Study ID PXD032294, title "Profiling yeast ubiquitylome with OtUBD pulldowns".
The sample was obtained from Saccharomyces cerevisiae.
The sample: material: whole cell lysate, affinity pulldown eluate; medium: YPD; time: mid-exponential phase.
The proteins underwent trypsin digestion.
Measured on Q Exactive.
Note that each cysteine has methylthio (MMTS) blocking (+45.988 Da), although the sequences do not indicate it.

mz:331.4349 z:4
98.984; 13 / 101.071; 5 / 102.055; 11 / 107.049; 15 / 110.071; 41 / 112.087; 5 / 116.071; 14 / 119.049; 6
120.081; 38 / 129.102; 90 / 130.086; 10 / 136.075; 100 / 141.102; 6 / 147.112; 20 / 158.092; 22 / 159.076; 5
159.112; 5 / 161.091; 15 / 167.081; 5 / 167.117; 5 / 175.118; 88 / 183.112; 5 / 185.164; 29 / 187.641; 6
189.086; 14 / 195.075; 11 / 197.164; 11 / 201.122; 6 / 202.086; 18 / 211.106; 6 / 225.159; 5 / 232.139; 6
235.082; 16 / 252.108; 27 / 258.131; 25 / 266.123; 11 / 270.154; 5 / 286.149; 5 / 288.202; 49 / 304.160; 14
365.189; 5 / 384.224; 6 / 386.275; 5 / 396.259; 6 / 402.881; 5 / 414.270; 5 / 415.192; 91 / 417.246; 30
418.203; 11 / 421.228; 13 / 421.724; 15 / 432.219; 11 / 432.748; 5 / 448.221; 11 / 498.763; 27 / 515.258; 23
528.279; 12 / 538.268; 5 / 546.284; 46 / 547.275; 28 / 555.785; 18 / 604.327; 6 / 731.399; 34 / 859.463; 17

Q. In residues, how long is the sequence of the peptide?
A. The peptide has 11 residues.

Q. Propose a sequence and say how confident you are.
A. {"VLNHQGKEEIR": 0.99}

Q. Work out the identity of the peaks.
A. 101.071 imm. Q | 102.055 imm. E | 110.071 imm. H | 112.087 imm. R-NH3 | 158.092 y1-NH3+ | 175.118 y1+ | 185.164 a2+ | 288.202 y2+ | 417.246 y3+ | 421.228 y7-H2O++ | 421.724 y7-NH3++ | 498.763 y8++ | 528.279 y4-H2O+ | 546.284 y4+ | 547.275 y9-NH3++ | 555.785 y9++ | 731.399 y6+ | 859.463 y7+

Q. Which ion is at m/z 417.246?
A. The ion at m/z 417.246 is y3+, corresponding to the last 3 residues (EIR), charge 1+.

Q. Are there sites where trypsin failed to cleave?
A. Number missed: 1, directly after K7.

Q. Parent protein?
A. Phosphoribosylformylglycinamidine synthase (ADE6, P38972), residues 434 to 444.